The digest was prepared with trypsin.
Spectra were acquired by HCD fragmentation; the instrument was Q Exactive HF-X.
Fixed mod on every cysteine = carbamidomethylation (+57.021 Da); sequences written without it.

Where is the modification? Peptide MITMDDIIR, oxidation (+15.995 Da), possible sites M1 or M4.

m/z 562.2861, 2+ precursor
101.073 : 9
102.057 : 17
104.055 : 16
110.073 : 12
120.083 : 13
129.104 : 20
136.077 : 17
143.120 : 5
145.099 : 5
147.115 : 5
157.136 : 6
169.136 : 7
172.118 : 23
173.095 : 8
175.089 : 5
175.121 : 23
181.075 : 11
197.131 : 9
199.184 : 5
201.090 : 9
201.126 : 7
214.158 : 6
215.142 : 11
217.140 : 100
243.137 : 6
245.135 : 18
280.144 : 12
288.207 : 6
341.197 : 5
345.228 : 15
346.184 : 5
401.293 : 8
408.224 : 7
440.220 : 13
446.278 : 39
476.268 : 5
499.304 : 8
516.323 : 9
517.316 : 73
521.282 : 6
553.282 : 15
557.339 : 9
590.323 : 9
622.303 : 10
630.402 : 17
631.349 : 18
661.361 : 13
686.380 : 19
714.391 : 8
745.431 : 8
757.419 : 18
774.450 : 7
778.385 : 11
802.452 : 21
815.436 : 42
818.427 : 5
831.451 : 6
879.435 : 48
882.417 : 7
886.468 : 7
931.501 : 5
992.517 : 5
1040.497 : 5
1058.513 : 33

Answer: M4 (MITM(ox)DDIIR). Supporting ion data: b2+ at 245.135, y7++ at 440.220 and y7+ at 879.435. Fit: M4, not M1.

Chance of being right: 99%
Peak identities: y1+ = 175.121, y2+ = 288.207, y3+ = 401.293, y4+ = 516.323, y5+ = 631.349, y6+ = 778.385, y7+ = 879.435, y7++ = 440.220, y8+ = 992.517, b2+ = 245.135, b3+ = 346.184, y6-CH4SO+ = 714.391, y7-CH4SO+ = 815.436, y7-CH4SO++ = 408.224, a2+ = 217.140, parent-H2O++ = 553.282, immonium M = 104.055